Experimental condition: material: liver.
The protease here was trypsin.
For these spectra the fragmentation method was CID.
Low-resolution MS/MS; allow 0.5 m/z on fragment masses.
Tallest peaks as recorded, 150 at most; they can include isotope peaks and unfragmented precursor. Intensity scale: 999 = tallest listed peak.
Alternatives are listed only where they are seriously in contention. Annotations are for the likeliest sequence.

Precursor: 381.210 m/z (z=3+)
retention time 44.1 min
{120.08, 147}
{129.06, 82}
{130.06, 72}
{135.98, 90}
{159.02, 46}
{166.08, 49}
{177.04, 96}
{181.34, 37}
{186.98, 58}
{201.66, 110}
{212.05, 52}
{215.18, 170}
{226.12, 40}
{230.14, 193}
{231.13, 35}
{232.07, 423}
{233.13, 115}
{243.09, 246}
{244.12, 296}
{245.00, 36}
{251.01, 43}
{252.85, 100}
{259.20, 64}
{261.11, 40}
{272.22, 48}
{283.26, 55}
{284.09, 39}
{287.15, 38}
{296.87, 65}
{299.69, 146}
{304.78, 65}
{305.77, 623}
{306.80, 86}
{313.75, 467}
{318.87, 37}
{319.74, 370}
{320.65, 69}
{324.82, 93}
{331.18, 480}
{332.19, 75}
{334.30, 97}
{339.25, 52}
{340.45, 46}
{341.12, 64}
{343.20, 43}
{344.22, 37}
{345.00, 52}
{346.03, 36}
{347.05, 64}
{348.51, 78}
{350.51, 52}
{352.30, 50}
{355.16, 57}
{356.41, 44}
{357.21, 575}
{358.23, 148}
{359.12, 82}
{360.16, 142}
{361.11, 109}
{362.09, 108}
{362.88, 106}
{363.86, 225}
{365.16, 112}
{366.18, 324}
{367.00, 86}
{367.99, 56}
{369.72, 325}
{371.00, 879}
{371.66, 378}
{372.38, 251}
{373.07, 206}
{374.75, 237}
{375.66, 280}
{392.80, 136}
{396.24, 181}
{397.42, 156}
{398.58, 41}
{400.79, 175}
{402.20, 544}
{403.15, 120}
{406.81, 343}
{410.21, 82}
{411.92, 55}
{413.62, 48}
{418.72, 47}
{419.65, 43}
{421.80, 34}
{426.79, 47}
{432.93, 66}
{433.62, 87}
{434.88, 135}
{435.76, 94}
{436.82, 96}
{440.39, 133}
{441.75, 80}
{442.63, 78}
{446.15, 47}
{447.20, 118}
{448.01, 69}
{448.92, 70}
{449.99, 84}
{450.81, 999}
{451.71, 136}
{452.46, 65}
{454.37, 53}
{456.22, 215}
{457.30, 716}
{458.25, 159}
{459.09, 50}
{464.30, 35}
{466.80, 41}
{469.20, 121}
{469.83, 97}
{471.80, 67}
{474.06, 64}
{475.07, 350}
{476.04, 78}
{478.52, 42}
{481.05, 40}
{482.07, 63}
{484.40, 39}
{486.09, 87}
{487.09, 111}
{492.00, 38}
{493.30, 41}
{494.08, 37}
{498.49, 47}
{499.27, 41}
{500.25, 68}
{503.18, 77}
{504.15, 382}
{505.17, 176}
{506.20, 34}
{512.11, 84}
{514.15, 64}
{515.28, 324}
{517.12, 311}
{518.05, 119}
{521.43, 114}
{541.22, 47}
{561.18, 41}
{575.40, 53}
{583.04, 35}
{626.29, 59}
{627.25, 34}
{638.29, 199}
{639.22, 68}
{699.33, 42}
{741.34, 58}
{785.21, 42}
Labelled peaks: 244.12 -> y2, 357.21 -> y3, 504.15 -> y4, 252.85 -> y4++, 334.30 -> y5++, 469.20 -> y7++, 475.07 -> b3, 638.29 -> b4, 319.74 -> b4++, 785.21 -> b5, 449.99 -> b6++, 129.06 -> y1-H2O, 177.04 -> a1, 447.20 -> a3, 120.08 -> Imm-F, 135.98 -> Imm-Y, 358.23 -> y3 iso1, 476.04 -> b3 iso1, 639.22 -> b4 iso1
Sequence: [Carbamidomethyl]-FRNYFIPK (85%)
Modifications: carbamidomethylation on the N-terminus | Theoretical neutral mass: 1140.6080 Da | Explained intensity: 17% | Backbone bonds with an ion: 5 of 7 | Neutral mass: 1140.608 Da | Stretches of unproven order: R2-N3, P7-K8